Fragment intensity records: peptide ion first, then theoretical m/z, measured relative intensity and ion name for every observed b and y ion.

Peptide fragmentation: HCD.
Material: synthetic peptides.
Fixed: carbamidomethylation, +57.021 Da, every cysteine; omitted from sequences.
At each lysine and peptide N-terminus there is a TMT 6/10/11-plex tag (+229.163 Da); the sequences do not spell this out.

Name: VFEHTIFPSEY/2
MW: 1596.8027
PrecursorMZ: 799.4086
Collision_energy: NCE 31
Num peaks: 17
182.081 10 y1
311.124 9 y2
329.239 7 b1
398.156 10 y3
422.232 94 b5++
476.307 9 b2
478.774 35 b6++
495.209 100 y4
552.308 31 b7++
600.834 4 b8++
605.350 42 b3
642.277 42 y5
644.350 7 b9++
742.409 41 b4
843.456 80 b5
956.540 78 b6
1103.609 77 b7

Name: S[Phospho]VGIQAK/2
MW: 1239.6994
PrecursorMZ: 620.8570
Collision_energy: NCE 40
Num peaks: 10
376.276 100 y1
397.169 48 b1
447.313 84 y2
553.258 9 b3
575.371 76 y3
666.343 7 b4
688.456 16 y4
745.477 50 y5
794.401 5 b5
844.545 23 y6

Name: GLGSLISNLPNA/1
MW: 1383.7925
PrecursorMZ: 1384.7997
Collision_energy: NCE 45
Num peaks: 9
204.098 4 y2
287.192 43 b1
301.151 4 y3
400.276 26 b2
457.297 50 b3
544.329 100 b4
657.413 33 b5
770.497 10 b6
857.529 4 b7

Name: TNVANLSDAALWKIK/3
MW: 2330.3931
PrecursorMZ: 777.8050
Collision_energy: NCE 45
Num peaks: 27
331.218 38 b1
376.276 71 y1
423.812 5 y3++
445.261 93 b2
489.360 50 y2
516.852 8 y4++
544.329 89 b3
573.394 5 y5++
608.913 3 y6++
615.366 69 b4
644.431 7 y7++
729.409 100 b5
842.493 19 b6
846.618 22 y3
922.028 2 b13++
929.525 8 b7
1032.697 17 y4
1044.552 40 b8
1115.589 21 b9
1145.781 7 y5
1186.627 21 b10
1216.818 4 y6
1287.855 3 y7
1299.711 9 b11
1402.882 2 y8
1485.790 1 b12
1489.914 2 y9

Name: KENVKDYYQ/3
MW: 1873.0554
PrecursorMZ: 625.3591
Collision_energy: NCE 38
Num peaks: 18
147.076 62 y1
294.218 19 b1++
310.140 31 y2
358.739 50 b2++
415.760 50 b3++
465.295 12 b4++
587.428 6 b1
643.924 12 b5++
701.437 100 b6++
716.471 12 b2
782.969 31 b7++
830.514 12 b3
864.500 19 b8++
929.582 6 b4
945.488 19 y5
1044.556 6 y6
1158.599 6 y7
1287.642 6 y8

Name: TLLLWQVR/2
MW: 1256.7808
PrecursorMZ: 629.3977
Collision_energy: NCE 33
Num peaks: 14
175.119 84 y1
274.187 9 y2
331.218 35 b1
402.246 8 y3
444.302 34 b2
557.386 50 b3
588.325 20 y4
670.470 100 b4
701.409 24 y5
814.493 24 y6
856.549 34 b5
927.577 31 y7
984.608 34 b6
1083.676 17 b7

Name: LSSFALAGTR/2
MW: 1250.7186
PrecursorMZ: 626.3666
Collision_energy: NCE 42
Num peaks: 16
175.119 100 y1
276.167 11 y2
333.188 17 y3
343.254 49 b1
368.211 6 y7++
404.225 19 y4
430.286 23 b2
517.318 44 b3
588.346 10 y6
664.387 54 b4
735.424 94 b5
822.447 11 y8
848.508 23 b6
909.479 30 y9
919.545 8 b7
976.567 4 b8

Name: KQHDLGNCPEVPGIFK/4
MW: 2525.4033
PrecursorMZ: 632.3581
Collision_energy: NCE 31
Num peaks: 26
318.718 1 y3++
376.276 23 y1
395.755 65 y5++
417.912 3 b7+++
426.776 2 b3++
445.289 3 y6++
471.255 20 b8+++
484.290 8 b4++
503.606 2 b9+++
523.344 49 y2
540.832 5 b5++
546.621 17 b10+++
569.343 3 b6++
626.364 30 b7++
636.428 10 y3
693.450 23 y4
706.379 62 b8++
754.906 2 b9++
790.502 94 y5
819.427 100 b10++
852.546 1 b3
868.961 49 b11++
889.571 2 y6
945.998 4 b13++
967.573 4 b4
1251.721 1 b7

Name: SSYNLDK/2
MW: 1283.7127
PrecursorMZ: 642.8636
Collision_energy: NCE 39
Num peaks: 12
317.202 27 b1
376.276 100 y1
404.234 28 b2
491.303 22 y2
567.298 17 b3
604.387 14 y3
681.341 33 b4
718.430 18 y4
794.425 11 b5
881.493 10 y5
909.452 46 b6
968.525 14 y6